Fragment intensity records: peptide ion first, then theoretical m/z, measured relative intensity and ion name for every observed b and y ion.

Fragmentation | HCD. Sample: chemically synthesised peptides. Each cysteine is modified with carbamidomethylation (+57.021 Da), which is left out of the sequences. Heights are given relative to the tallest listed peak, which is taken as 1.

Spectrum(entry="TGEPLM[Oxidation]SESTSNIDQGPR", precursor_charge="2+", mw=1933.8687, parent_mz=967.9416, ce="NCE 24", mz=[272.1717, 288.1190, 329.1932, 457.2518, 498.2558, 572.2787, 645.2913, 685.3628, 719.3174, 732.3232, 799.4057, 824.3858, 861.3658, 886.4377, 888.9070, 917.4178, 948.3979, 987.4854, 1049.4456, 1074.5175, 1203.5601, 1290.5920, 1363.6046, 1437.6274, 1478.6315, 1550.7115, 1606.6901, 1647.7643], int=[0.01, 0.02, 0.06, 0.08, 0.04, 0.09, 0.08, 0.02, 0.02, 0.02, 0.03, 1.00, 0.05, 0.07, 0.06, 0.01, 0.02, 0.06, 0.02, 0.13, 0.06, 0.14, 0.03, 0.07, 0.02, 0.01, 0.01, 0.02], annotation=["y2", "b3", "y3", "y4", "b5", "y5", "b6", "y6", "y13²⁺", "b7", "y7", "y15²⁺", "b8", "y8", "y16²⁺", "y17²⁺", "b9", "y9", "b10", "y10", "y11", "y12", "b13", "y13", "b14", "y14", "b15", "y15"])

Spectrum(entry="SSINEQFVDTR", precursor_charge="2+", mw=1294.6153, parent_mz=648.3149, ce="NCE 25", mz=[175.0713, 175.1190, 276.1666, 288.1554, 391.1936, 402.1983, 447.7194, 490.2620, 504.7409, 531.2409, 561.2829, 604.7990, 637.3304, 659.2995, 765.3890, 806.3679, 894.4316, 905.4363, 1008.4745, 1020.4633, 1121.5586], int=[0.12, 0.07, 0.24, 0.06, 0.50, 0.13, 0.01, 0.43, 0.16, 0.19, 0.33, 0.03, 0.74, 0.07, 0.64, 0.06, 0.50, 0.04, 1.00, 0.04, 0.09], annotation=["b2", "y1", "y2", "b3", "y3", "b4", "y7²⁺", "y4", "y8²⁺", "b5", "y9²⁺", "y10²⁺", "y5", "b6", "y6", "b7", "y7", "b8", "y8", "b9", "y9"])

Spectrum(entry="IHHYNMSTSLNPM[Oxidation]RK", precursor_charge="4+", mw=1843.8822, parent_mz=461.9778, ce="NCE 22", mz=[147.1128, 251.1503, 274.1547, 321.5078, 331.1761, 333.1613, 350.5185, 387.7182, 388.2092, 394.1986, 398.6816, 431.2342, 432.2129, 442.1976, 481.7580, 486.5674, 492.7214, 525.2740, 532.2537, 536.2375, 547.3021, 551.2725, 577.9400, 590.7943, 647.8157, 649.8010, 661.3450, 665.3154, 729.3474, 796.3559, 797.8769], int=[0.04, 0.07, 0.22, 0.02, 0.06, 0.54, 0.02, 0.04, 0.15, 0.06, 0.20, 0.17, 0.04, 0.19, 0.61, 0.07, 0.04, 1.00, 0.13, 0.17, 0.30, 0.06, 0.50, 0.37, 0.13, 0.04, 0.07, 0.20, 0.04, 0.06, 0.02], annotation=["y1", "b2", "y4²⁺", "y8³⁺", "y5²⁺", "b5²⁺", "y9³⁺", "y6²⁺", "b3", "y10³⁺", "b6²⁺", "y7²⁺", "y11³⁺", "b7²⁺", "y8²⁺", "y12³⁺", "b8²⁺", "y9²⁺", "y13³⁺", "b9²⁺", "y4", "b4", "y14³⁺", "y10²⁺", "y11²⁺", "b11²⁺", "y5", "b5", "y12²⁺", "b6", "y13²⁺"])

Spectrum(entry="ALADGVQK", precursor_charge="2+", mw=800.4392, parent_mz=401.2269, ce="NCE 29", mz=[147.1128, 185.1284, 256.1656, 275.1714, 365.7083, 374.2398, 431.2613, 546.2882, 617.3253, 730.4094], int=[0.07, 0.32, 0.02, 0.14, 0.02, 0.02, 0.23, 0.22, 1.00, 0.07], annotation=["y1", "b2", "b3", "y2", "y7²⁺", "y3", "y4", "y5", "y6", "y7"])